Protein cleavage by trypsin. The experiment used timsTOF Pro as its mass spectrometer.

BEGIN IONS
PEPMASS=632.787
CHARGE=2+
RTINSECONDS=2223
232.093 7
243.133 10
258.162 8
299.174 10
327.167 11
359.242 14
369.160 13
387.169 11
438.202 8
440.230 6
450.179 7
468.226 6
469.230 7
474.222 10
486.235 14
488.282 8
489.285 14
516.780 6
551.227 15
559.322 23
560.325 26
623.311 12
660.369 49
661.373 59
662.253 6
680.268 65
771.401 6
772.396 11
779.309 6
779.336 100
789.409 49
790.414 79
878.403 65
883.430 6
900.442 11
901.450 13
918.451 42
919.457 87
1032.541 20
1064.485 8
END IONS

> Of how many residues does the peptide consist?
The peptide has 10 residues.

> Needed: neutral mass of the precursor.
In daltons, 1263.559, from (m/z − 1.00728) × 2.

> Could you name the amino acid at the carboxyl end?
Arginine, i.e. R.

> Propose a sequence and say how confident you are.
EAWVVETC[Carbamidomethyl]DR 0.99

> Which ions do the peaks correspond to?
| m/z | ion |
|---|---|
| 450.179 | y3 |
| 551.227 | y4 |
| 680.268 | y5 |
| 779.336 | y6 |
| 878.403 | y7 |
| 1064.485 | y8 |
| 387.169 | b3 |
| 486.235 | b4 |
| 662.253 | y5-H2O |
| 369.160 | b3-H2O |
| 468.226 | b4-H2O |
Looks chimeric with: SGSLEETAEAIR/2 at m/z 631.82, with b3 232.093, y3 359.242, b5 474.222, y4 488.282, y5 559.322, y6 660.369, y7 789.409, y8 918.451